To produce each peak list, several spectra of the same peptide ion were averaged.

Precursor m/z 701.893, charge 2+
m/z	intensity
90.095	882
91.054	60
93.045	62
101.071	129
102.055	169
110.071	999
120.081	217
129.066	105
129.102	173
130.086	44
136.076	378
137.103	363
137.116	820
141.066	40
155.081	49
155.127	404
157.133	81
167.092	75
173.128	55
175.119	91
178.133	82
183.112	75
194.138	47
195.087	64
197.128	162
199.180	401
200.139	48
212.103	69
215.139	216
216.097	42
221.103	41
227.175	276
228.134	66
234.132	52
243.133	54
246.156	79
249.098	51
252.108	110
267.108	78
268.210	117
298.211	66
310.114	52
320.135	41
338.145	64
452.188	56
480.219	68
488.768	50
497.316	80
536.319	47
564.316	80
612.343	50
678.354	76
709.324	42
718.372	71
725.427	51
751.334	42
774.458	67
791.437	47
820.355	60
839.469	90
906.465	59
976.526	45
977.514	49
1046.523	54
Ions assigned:
m/z 110.071: imm. H
m/z 137.116: y1-H2O
m/z 155.127: y1
m/z 199.180: a2
m/z 227.175: b2
m/z 102.055: imm. E
m/z 268.210: y2
m/z 839.469: y8
m/z 497.316: y5
m/z 564.316: b5
m/z 678.354: b6
m/z 480.219: int(HNLD)
m/z 298.211: b3
m/z 338.145: int(AEH)
m/z 906.465: b8
m/z 452.188: int(AEHN)
m/z 1046.523: b10-H2O
m/z 725.427: y7
m/z 488.768: y9(2+)
m/z 612.343: y6
m/z 977.514: y9+i
m/z 791.437: b7
m/z 536.319: a5
m/z 976.526: y9
m/z 320.135: int(AEH-H2O)
Proposed peptide: LLAEHNLDASAIK(+8.01) [secure]
Calculated monoisotopic mass: 1401.7707 Da
Cleavages seen: 9 of 12
Source protein: Dihydrolipoyllysine-residue succinyltransferase component of 2-oxoglutarate dehydrogenase complex (sucB, P0AFG6)
Location: 121-133

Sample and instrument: Taxon: Escherichia coli. MS/MS fragmentation: HCD.